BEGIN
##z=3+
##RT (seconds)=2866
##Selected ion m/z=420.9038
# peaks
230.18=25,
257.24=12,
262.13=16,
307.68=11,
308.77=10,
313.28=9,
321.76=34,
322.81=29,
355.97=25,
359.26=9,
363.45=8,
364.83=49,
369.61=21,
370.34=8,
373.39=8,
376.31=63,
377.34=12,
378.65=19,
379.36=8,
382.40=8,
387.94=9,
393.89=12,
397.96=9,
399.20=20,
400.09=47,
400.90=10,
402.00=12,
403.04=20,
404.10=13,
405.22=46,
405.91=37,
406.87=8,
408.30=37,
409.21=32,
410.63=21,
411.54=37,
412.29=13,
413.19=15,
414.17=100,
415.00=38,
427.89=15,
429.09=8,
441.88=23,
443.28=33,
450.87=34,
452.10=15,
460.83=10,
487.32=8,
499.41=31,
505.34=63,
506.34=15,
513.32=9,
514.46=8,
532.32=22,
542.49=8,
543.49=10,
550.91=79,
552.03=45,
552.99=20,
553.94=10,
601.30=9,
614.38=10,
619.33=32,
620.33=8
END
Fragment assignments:
- 376.31: y1
- 505.34: y2
- 532.32: b3
- 619.33: b4
- 443.28: b6++
- 377.34: y1 isotope
- 506.34: y2 isotope
- 620.33: b4 isotope
Hits:
  (tmt)-SSQSHEK(tmt) (confidence 0.99)
PTMs: a TMT 6/10/11-plex tag on the N-terminus and a TMT 6/10/11-plex tag on K7
Calculated monoisotopic mass: 1259.6876 Da
Precursor mass error: +1.6 ppm
Matched intensity: 17%
Backbone bonds with an ion: 4 of 6
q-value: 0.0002
Organism: Synechococcus elongatus
Order not shown by the fragments: S1-Q3

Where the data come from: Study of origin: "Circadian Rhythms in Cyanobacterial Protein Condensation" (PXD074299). Organism of origin: Synechococcus elongatus PCC 7942 = FACHB-805. Pellet and supernatant proteins chloroform-methanol extracted, trypsin digested, TMT labelled and fractionated; nano C18 Reprosil column, 180 min ACN gradient, Orbitrap Fusion Lumos DDA top20 HCD. Conditions of this sample: strain: PCC 7942; time: dawn; extract: soluble supernatant fraction. Proteolysis was carried out with trypsin. Note that the data were acquired on Orbitrap Fusion Lumos with CID fragmentation. Fragments were measured at unit resolution, so match them within 0.5 m/z.